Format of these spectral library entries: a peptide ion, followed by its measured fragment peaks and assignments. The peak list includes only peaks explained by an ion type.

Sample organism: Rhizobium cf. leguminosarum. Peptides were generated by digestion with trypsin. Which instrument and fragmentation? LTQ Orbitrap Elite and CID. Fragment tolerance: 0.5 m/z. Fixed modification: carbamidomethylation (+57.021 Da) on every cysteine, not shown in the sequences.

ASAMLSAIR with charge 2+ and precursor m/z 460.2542
158.85 46 b2
174.85 123 y1
211.83 182 b3-H2O
229.91 75 b3
287.90 102 y2
333.02 126 a4
342.92 59 b4-H2O
359.01 370 y3
360.01 51 y3+i
360.98 276 b4
381.03 540 y7²⁺
424.64 102 y8²⁺
428.03 45 y4-H2O
446.04 999 y4
447.02 170 y4+i
451.15 732 precursor-H2O²⁺
474.05 359 b5
475.02 79 b5+i
541.08 36 y5-H2O
543.06 100 b6-H2O
559.21 807 y5
560.22 216 y5+i
632.17 74 b7
690.27 371 y6
691.30 145 y6+i
727.20 37 b8-H2O
745.33 72 b8
746.35 38 b8+i
761.29 430 y7
762.34 175 y7+i
Conf.: 0.99

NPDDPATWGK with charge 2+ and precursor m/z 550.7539
194.91 58 b2-NH3
203.92 58 y2
211.86 57 b2
308.98 43 b3-H2O
327.00 28 b3
390.04 140 y3
391.04 25 y3+i
424.10 22 b4-H2O
425.02 77 b4-NH3
442.02 170 b4
443.09 24 b4+i
491.17 94 y4
493.72 719 y9²⁺
542.10 999 precursor-H2O²⁺
562.25 20 y5
593.17 27 b6-NH3
659.21 348 y6
660.27 113 y6+i
711.20 38 b7
774.35 234 y7
775.34 99 y7+i
880.34 24 b8-NH3
889.36 199 y8
890.37 74 y8+i
897.29 53 b8
898.29 33 b8+i
954.37 22 b9
Conf.: 0.99

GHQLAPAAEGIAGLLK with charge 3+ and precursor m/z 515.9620
260.08 131 y2
302.52 99 b6²⁺
373.56 638 b8²⁺
400.78 159 y8²⁺
430.19 639 y4
431.14 164 y4+i
436.11 281 b4 or y9²⁺
438.09 999 b9²⁺
466.60 478 b10²⁺
501.18 650 y5
502.12 170 y5+i
507.12 472 b5
507.93 119 b5+i
523.08 186 b11²⁺
558.61 820 b12²⁺
604.20 471 b6
605.21 215 b6+i
614.29 310 y6
615.41 131 y6+i
643.81 267 b14²⁺
671.35 985 y7
672.38 390 y7+i
675.34 177 b7
676.19 178 y14²⁺
700.70 364 b15²⁺
746.29 138 b8
800.44 344 y8
801.36 104 y8+i
871.43 94 y9
Conf.: 0.99

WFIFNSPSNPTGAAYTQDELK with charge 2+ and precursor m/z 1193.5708
632.19 95 y5
691.29 74 b5-NH3
733.27 365 y6
734.26 101 y6+i
778.33 144 b6-NH3
795.32 75 b6
896.41 334 y7
897.33 121 y7+i
962.43 111 b8-NH3
967.38 370 y8
968.40 223 y8+i
970.92 157 y18²⁺
1026.95 103 y19²⁺
1038.45 101 y9
1075.47 100 b9-H2O
1076.45 192 b9-NH3
1093.51 146 b9
1094.54 93 b9+i
1095.56 322 y10
1096.47 175 y10+i
1291.64 108 b11
1293.56 970 y12
1294.61 625 y12+i
1402.62 93 b13-NH3
1403.72 76 b13-NH3+i
1407.64 147 y13
1408.70 108 y13+i
1419.64 171 b13
1420.60 89 b13+i
1472.72 85 b14-H2O
1473.66 87 b14-NH3
1474.73 78 b14-NH3+i
1490.73 120 b14
1491.65 69 b14+i
1494.77 76 y14
1591.79 999 y15
1592.75 798 y15+i
1636.71 72 b15-NH3
1661.84 81 y16-NH3
1678.81 274 y16
1679.82 327 y16+i
1792.81 124 y17
1793.90 120 y17+i
Conf.: 0.99